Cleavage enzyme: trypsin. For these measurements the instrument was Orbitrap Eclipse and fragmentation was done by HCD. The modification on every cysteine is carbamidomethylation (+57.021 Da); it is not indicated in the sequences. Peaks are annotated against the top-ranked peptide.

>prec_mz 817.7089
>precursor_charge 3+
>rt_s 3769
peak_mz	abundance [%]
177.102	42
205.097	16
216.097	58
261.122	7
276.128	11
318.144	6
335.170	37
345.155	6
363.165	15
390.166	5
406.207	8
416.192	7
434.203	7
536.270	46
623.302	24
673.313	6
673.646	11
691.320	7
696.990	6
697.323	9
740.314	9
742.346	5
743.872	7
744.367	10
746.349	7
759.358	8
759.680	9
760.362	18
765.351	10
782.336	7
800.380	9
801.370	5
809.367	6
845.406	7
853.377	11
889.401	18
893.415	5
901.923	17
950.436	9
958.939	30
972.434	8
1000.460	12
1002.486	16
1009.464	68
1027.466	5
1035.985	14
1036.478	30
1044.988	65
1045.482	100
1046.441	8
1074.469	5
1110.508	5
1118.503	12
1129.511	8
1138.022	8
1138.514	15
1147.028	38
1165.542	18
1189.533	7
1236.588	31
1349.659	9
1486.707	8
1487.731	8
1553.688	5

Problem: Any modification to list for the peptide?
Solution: None.

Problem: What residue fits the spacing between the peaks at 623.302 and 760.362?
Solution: Gap: 137.060 | Match: histidine (H) | Residue mass: 137.059

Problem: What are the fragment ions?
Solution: y4 = 536.270, y5 = 623.302, y6 = 760.362, y7 = 889.401, y8 = 1002.486, y9 = 1165.542, y10 = 1236.588, y11 = 1349.659, y12^2 = 743.872, y15^2 = 901.923, y16^2 = 958.939, y17^2 = 1009.464, y18^2 = 1044.988, y19^2 = 1118.503, y20^2 = 1147.028, b3 = 216.097, b4 = 363.165, b5 = 434.203, y6-H2O = 742.346, y15-NH3^2 = 893.415, y16-NH3^2 = 950.436, y17-H2O^2 = 1000.460, y18-H2O^2 = 1035.985, y18-NH3^2 = 1036.478, y20-H2O^2 = 1138.022, y20-NH3^2 = 1138.514, b4-H2O = 345.155, b5-H2O = 416.192, a4 = 335.170, a5 = 406.207, int GF-CO = 177.102, int GF = 205.097, int PY = 261.122, int PYE = 390.166, y12^2+i = 744.367, y18^2+i = 1045.482

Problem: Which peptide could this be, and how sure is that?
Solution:
- SAGFATNNSDHIAYLEHSPYEK - 99%

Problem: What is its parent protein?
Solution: Cell division cycle 5-like protein (Cdc5l, A0A9J7EZX4), residues 602 to 623.

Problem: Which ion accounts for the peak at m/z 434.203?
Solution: What appears at m/z 434.203 is b5, namely the first 5 residues (SAGFA), charge 1+.

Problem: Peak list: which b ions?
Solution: b3, b4 and b5.

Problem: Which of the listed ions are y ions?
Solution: y4, y5, y6, y7, y8, y9, y10, y11, y12, y15, y16, y17, y18, y19 and y20.